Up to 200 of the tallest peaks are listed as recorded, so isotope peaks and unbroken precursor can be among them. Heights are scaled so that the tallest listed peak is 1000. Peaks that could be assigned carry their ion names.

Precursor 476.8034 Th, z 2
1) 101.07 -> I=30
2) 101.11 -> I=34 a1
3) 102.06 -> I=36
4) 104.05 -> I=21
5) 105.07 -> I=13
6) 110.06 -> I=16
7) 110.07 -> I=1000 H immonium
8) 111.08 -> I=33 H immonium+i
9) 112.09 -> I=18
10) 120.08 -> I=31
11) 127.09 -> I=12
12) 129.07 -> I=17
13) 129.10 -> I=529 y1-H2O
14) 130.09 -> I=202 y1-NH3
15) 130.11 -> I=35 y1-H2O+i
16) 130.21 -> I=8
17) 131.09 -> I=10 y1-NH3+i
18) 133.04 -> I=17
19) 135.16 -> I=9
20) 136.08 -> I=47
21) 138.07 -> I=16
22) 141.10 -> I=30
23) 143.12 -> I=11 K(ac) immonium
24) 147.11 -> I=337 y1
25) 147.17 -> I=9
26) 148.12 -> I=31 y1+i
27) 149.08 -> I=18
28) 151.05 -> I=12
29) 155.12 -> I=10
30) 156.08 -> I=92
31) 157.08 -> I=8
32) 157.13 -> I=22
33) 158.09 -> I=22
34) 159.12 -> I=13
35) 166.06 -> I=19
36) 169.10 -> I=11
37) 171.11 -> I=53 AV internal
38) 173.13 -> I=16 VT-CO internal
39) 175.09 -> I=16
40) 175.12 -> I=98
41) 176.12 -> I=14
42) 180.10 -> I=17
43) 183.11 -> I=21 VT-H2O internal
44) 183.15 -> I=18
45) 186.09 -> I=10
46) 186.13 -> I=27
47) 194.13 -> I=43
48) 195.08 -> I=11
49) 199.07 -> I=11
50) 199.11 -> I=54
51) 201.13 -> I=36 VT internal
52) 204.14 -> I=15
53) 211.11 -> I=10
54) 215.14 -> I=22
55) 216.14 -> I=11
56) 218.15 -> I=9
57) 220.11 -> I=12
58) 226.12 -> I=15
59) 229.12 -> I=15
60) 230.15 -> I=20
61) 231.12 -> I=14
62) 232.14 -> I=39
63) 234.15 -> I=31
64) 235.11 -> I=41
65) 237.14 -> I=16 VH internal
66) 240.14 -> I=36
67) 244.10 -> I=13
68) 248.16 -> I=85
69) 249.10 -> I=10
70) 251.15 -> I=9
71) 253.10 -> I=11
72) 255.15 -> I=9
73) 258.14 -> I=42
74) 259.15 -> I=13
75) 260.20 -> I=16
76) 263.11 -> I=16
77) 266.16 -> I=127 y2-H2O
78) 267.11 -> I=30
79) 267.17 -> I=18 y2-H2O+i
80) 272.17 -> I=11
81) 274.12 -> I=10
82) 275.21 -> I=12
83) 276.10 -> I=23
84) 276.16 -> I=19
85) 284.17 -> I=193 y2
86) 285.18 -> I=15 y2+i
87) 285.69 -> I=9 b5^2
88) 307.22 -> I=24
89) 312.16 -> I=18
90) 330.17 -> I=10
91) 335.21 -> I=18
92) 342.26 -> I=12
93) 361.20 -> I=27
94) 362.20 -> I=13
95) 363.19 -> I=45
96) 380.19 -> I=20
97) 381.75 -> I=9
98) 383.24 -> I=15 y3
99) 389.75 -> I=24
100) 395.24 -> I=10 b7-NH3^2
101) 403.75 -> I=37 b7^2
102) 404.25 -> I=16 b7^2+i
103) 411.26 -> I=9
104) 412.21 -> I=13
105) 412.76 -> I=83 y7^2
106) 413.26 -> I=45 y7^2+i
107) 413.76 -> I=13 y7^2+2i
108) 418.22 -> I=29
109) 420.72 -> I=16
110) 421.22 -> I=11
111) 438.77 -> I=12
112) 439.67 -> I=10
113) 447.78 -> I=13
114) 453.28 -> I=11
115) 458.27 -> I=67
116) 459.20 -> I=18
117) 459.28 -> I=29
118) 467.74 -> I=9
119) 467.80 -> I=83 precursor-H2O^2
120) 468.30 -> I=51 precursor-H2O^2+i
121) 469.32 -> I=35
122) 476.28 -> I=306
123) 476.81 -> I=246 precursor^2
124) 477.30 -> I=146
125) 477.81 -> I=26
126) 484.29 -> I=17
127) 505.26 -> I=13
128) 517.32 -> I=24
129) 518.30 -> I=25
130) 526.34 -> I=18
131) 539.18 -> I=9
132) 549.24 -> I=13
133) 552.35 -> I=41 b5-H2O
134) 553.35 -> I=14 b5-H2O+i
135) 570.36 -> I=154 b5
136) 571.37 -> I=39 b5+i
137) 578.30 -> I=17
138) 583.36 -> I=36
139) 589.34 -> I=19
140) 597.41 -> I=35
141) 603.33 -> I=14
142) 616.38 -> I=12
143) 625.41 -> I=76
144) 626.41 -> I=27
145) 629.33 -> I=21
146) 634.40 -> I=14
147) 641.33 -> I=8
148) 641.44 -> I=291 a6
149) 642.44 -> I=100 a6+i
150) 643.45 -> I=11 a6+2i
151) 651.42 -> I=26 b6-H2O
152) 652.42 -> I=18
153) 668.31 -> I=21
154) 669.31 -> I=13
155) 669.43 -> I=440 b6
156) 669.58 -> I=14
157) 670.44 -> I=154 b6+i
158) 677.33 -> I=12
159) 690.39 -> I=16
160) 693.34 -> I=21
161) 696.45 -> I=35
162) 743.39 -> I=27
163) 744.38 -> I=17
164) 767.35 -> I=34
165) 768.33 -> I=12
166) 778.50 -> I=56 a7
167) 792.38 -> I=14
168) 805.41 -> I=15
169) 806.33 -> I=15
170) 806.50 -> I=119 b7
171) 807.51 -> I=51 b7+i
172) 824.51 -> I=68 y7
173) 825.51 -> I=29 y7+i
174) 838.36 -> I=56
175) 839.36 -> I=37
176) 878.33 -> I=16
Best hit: KK(+42.01)VTAVHK
ID confidence: doubtful
Other contenders: (+42.01)-KKVTAVHK [doubtful]
Too few site-determining ions to place the modification firmly.

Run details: The analysed material came from Bombyx mori. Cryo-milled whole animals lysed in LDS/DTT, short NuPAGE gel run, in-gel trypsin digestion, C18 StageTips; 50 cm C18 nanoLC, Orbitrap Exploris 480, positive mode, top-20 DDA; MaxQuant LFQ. Digestion enzyme: trypsin. Tandem mass spectra were obtained on Orbitrap Exploris 480 by means of HCD fragmentation.